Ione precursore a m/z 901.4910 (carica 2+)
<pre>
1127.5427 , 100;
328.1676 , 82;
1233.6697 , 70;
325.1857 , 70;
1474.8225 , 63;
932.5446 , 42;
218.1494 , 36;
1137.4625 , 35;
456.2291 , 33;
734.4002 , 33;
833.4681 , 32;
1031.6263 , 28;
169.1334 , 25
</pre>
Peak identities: 218.1494 = y(2) +AK, 734.4002 = y(8), 833.4681 = y(9) +V, 932.5446 = y(10) +V, 1031.6263 = y(11) +V, 1233.6697 = y(13) +DS, 1474.8225 = y(16) +GAL, 328.1676 = b(3) +MPV, 456.2291 = b(5) +GA, 325.1857 = internal PVGA
Assignment: MPVGALDSVVVSGTTAVAK
Reliability: 90%
Precursor error: +1.1 ppm | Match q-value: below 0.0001 | Observed mass: 1800.967 Da | Residues whose order the peaks leave open: M1-V3, G4-A5, D7-S8, S12-V17, A18-K19

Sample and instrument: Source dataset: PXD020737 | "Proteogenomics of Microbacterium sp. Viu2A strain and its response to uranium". Sample: Microbacterium sp. Sample details: strain: Viu2A. The digest was prepared with trypsin. Data acquired on Q Exactive HF.